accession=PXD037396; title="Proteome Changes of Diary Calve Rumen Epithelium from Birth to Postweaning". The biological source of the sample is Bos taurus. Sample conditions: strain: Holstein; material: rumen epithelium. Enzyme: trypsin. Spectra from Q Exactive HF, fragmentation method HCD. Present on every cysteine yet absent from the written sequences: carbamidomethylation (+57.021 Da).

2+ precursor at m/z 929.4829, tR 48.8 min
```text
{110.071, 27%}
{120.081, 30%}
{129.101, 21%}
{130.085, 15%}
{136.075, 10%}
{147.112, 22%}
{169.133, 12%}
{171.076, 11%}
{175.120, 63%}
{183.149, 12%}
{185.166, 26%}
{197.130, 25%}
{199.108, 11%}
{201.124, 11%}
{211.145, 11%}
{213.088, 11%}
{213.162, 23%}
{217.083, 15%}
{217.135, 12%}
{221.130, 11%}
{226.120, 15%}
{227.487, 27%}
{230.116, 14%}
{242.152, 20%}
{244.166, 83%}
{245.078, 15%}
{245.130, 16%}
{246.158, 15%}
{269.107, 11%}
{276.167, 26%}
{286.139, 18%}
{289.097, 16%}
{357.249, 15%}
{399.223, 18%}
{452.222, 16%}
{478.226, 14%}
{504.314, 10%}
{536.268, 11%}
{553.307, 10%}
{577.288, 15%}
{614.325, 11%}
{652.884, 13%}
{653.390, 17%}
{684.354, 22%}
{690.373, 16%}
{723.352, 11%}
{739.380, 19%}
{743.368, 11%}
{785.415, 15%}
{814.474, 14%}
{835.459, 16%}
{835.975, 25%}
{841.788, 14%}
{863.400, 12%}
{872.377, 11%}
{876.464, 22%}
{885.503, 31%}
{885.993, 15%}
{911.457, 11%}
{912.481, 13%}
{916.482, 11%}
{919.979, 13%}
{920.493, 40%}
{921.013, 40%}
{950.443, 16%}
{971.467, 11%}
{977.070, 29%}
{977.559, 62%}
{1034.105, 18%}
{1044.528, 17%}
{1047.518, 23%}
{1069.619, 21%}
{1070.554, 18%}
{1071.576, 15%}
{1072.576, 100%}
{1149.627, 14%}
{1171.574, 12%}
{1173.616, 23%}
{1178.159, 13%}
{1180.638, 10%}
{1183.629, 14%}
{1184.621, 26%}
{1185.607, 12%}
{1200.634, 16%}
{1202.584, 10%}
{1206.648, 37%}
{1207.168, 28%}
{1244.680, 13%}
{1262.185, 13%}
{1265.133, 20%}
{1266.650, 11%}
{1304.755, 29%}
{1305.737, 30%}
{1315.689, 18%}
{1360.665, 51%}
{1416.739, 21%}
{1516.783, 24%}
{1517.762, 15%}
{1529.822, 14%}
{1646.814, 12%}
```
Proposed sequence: IVEGVCQPVWLVSDTR (0.99)
Chemical formula: C82H132N22O25S | Calculated mass: 1856.9455 Da | Precursor mass error: +3.1 ppm | Bond coverage: 12 of 15 | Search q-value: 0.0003 | Protein: Phosphomevalonate kinase (PMVK, Q2KIU2) | Species: Bos taurus | Measured neutral mass: 1856.951 Da | Residues whose order the peaks leave open: I1-V2, P8-V9, S13-D14
Fragment matches: 175.120: y1, 276.167: y2, 478.226: y4, 577.288: y5, 690.373: y6, 876.464: y7, 1072.576: y9, 1200.634: y10, 1360.665: y11, 1516.783: y13, 213.162: b2, 399.223: b4, 1183.629: y10-NH3, 185.166: a2, 286.139: internal-VEG